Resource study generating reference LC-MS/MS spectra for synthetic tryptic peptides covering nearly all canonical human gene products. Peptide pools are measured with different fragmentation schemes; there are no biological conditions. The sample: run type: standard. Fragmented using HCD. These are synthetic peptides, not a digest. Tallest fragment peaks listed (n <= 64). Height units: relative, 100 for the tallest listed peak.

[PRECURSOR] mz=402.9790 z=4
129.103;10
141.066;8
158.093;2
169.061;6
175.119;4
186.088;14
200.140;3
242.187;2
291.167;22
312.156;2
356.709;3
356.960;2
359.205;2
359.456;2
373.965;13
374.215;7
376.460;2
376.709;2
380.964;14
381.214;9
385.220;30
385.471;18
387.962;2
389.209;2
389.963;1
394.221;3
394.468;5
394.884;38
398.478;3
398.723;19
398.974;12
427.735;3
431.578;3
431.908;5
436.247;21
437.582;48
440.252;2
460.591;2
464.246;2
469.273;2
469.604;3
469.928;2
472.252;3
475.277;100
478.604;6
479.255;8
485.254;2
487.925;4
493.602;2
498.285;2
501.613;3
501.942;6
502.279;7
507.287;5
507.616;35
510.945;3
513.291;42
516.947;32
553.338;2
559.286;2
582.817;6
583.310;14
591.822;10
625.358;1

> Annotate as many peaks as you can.
475.277 = y12³⁺ | 437.582 = y11³⁺ | 513.291 = y13³⁺ | 394.884 = y10³⁺ | 385.220 = y13⁴⁺ | 291.167 = y7³⁺ | 436.247 = y7²⁺ | 398.723 = parent-NH3⁴⁺ | 385.471 = y13⁴⁺+i | 186.088 = b2 | 583.310 = y10-NH3²⁺ | 398.974 = parent-NH3⁴⁺+i | 591.822 = y10²⁺ | 169.061 = b2-NH3 | 582.817 = y10-H2O²⁺ | 175.119 = y1 | 427.735 = y7-NH3²⁺ | 472.252 = y4 | 398.478 = parent-H2O⁴⁺ | 356.709 = y12⁴⁺ | 158.093 = a2 | 312.156 = internal PVD | 242.187 = internal LK | 559.286 = y5 | 440.252 = internal KPVD | 356.960 = y12⁴⁺+i

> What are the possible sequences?
ANLKPVDRRSPAER
Conf.: confident
Also possible: none